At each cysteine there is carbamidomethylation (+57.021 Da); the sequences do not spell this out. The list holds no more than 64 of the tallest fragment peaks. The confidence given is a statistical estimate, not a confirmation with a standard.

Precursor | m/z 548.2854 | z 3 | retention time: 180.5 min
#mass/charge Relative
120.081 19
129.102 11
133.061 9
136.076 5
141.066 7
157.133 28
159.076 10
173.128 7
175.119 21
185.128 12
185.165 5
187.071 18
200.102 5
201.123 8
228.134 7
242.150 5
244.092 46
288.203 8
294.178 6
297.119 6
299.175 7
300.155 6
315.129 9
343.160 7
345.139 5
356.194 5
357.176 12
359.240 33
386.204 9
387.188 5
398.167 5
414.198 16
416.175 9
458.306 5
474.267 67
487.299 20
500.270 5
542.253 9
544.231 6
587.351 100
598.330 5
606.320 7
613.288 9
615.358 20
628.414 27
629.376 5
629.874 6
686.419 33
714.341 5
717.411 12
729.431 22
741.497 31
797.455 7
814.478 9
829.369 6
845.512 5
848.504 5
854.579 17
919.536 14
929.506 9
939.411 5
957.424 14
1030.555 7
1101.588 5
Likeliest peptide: ADAGVQATDQVLDALR (prob. 99%)
Mods: none
Mass error: +1.3 ppm
Bonds covered: 13 of 15
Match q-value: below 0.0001
Matched peaks:
| m/z | ion |
|---|---|
| 157.13 | internal AL-CO |
| 159.08 | a2 |
| 175.12 | y1 |
| 185.13 | internal AL |
| 187.07 | b2 |
| 200.10 | internal QA |
| 228.13 | internal VQ |
| 244.09 | internal DQ |
| 288.20 | y2 |
| 294.18 | y5++ |
| 297.12 | b4-H2O |
| 300.16 | internal LDA |
| 315.13 | b4 |
| 343.16 | internal DQV |
| 345.14 | internal TDQ |
| 356.19 | internal AGVQ |
| 359.24 | y3 |
| 386.20 | a5 |
| 414.20 | b5 |
| 416.18 | internal QATD |
| 474.27 | y4 |
| 542.25 | b6 |
| 587.35 | y5 |
| 606.32 | y11-H2O++ |
| 613.29 | b7 |
| 686.42 | y6 |
| 714.34 | b8 |
| 797.46 | y7-NH3 |
| 814.48 | y7 |
| 829.37 | b9 |
| 929.51 | y8 |
| 939.41 | b10-H2O |
| 957.42 | b10 |
| 1030.56 | y9 |
| 1101.59 | y10 |

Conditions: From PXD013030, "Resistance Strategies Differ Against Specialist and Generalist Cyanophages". Experimental condition: organism: Synechococcus; treatment: uninfected. The enzyme used for digestion was trypsin. The spectra come from Q Exactive, and fragmentation was by HCD.